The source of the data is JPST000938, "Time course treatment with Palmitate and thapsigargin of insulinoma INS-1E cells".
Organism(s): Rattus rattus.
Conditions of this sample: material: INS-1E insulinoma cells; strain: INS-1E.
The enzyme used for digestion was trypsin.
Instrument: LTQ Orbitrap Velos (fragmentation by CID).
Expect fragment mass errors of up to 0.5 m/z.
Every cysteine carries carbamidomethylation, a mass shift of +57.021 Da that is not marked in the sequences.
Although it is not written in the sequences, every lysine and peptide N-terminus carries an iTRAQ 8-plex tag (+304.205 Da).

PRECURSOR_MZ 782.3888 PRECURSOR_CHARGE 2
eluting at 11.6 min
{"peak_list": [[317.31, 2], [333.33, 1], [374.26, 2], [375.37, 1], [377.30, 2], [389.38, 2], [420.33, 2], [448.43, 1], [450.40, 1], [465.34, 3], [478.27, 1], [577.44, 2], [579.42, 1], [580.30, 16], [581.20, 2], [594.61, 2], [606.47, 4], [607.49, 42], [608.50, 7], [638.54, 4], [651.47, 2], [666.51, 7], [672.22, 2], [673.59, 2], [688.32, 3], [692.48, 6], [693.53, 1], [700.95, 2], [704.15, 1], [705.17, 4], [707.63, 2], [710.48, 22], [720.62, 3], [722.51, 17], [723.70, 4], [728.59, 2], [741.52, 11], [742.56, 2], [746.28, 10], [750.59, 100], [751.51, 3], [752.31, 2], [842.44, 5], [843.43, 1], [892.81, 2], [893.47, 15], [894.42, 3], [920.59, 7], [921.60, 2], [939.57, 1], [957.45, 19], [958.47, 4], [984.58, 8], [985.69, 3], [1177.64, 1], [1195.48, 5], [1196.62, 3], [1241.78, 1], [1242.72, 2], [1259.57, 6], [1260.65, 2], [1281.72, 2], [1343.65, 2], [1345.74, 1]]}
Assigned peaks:
607.49 → y2
722.51 → y3
984.58 → y5
465.34 → b1
580.30 → b2
842.44 → b4
957.45 → b5
581.20 → b2 isotope
608.50 → y2 isotope
723.70 → y3 isotope
843.43 → b4 isotope
958.47 → b5 isotope
985.69 → y5 isotope
Peptide call: CDM[+15.9949]DDKR, probability 0.95
Mods: oxidation on M3 | Calculated monoisotopic mass: 1562.7642 Da | Matched intensity: 32% | Bond coverage: 4 of 6 | Observed mass: 1562.763 Da